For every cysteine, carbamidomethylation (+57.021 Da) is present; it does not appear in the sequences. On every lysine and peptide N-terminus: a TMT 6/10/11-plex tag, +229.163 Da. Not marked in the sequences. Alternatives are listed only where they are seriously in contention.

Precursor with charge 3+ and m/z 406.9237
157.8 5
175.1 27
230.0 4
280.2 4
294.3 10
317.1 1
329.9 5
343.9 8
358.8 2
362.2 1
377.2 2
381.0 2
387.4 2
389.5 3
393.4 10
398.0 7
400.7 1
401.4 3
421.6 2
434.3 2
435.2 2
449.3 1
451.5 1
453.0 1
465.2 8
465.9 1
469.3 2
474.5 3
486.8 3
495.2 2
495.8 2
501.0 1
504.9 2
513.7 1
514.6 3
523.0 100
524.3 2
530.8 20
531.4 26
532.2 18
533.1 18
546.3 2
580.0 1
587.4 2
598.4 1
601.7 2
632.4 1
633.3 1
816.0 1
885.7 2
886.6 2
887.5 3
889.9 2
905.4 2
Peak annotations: 175.1: y1, 533.1: y5, 294.3: b1^2+, 343.9: b2^2+, 393.4: b3^2+, 465.2: b5^2+, 523.0: b6^2+
Interpretation: KVVGSDR - very strong
Modified residues: only the fixed ones | Formula: C47[13C]8H97N13[15N]2O15 | Matched intensity: 53% | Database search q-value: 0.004 | Organism: Mus musculus | Observed mass: 1217.749 Da | Cleavage: one end was not made by the enzyme | Order not shown by the fragments: G4-S5

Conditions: Species listed for the study: Homo sapiens and Mus musculus. Sample details: material: sorted blood reticulocytes; method: TMT multiplexed, SPS-MS3 with FAIMS; fraction: BPRP fraction 11. The digesting enzyme was trypsin. Method used for fragmentation: CID. The fragment scans are low resolution (about ±0.5 m/z).